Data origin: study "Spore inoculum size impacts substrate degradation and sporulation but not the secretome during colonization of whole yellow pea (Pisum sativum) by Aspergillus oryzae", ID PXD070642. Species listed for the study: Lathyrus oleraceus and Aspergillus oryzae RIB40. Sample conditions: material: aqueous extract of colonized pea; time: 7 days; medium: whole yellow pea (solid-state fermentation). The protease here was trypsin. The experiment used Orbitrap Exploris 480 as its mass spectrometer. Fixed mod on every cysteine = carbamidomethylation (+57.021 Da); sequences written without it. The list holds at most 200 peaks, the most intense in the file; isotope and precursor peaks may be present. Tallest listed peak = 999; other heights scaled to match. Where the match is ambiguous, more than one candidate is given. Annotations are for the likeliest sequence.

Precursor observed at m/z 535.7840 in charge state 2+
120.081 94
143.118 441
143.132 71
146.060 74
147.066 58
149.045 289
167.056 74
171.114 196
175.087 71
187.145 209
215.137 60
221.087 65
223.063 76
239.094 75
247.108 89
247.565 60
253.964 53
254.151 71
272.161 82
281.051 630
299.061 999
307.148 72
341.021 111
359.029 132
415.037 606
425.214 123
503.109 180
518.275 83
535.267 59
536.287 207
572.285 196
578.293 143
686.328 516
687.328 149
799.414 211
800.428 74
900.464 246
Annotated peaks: y3 +YSR = 425.21, y4 +F = 572.29, y5 +N = 686.33, y6 +L = 799.41, y7 +T = 900.46, b2 +GL = 171.11, b3 +T = 272.16, b3-18 = 254.15, a2 = 143.12, imm(F) = 120.08, y5 13C = 687.33
Likeliest peptide: GLTLNFYSR
Confidence in the match: confident
Monoisotopic mass: 1069.5556 Da | Explained intensity: 33% | Protein: DNA, SC011 (AO090011000381, Q2U0M3) | Organism: Aspergillus oryzae | Precursor neutral mass: 1069.553 Da